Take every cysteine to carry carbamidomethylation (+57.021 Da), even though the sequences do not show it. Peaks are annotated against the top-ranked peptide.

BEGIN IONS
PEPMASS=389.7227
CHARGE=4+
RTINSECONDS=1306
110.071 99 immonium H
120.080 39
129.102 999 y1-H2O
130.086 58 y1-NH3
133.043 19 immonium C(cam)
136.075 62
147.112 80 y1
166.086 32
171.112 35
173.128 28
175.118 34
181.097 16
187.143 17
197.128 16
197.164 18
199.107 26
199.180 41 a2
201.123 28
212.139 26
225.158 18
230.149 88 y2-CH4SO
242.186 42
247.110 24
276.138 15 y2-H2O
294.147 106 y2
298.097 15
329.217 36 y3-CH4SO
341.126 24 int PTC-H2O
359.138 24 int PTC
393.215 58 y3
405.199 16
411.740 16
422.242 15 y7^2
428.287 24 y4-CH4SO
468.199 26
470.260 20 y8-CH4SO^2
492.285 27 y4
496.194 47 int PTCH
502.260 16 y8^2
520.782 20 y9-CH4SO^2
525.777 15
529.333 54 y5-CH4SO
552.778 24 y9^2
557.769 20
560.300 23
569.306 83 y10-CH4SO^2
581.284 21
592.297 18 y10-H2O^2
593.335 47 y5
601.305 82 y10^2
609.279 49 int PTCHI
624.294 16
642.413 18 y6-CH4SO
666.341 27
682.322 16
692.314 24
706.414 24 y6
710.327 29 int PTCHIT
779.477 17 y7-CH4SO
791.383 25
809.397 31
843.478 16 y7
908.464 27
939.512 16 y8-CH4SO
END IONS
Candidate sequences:
- ILKPTCHITVVM[Oxidation]K: 99%
Chemical formula: C69H122N18O18S2 | Mass error: -0.6 ppm | Explained intensity: 75% | Bond coverage: 10 of 12 | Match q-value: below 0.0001 | Source protein: Large ribosomal subunit protein uL22c (rpl22, A0T0I4) | Protein positions: 100-112 | Taxon: Phaeodactylum tricornutum | Neutral mass: 1554.862 Da | Residues the ladder does not order: I1-K3

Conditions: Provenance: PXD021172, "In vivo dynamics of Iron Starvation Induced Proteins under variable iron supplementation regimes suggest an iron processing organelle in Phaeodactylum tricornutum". The sample was taken from Phaeodactylum tricornutum. Sample conditions: material: cells. The sample was digested using trypsin. Acquired on Q Exactive Plus.